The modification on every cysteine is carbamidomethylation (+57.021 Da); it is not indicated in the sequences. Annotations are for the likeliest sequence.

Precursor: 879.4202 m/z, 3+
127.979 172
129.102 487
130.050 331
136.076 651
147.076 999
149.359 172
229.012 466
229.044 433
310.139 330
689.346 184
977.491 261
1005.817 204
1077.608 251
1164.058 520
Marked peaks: y1 +Q = 147.076, y2 +Y = 310.139, b9 = 1077.608, b16^2+ = 977.491, b19^2+ +EED = 1164.058, y1-NH3 = 130.050, imm Y = 136.076
Best candidate: KLLTQHENIKNEIDNYEEDYQ
Estimated confidence: 60%

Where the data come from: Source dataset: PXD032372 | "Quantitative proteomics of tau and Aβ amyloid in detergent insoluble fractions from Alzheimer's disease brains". Organism(s): Homo sapiens. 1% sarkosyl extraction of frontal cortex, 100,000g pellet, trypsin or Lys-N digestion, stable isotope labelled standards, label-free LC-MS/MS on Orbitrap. Conditions of this sample: material: frontal cortex; clinical group: Alzheimer's disease. Digestion protease: Lys-N. Mass spectrometer: Orbitrap Eclipse. Fragmentation method: HCD.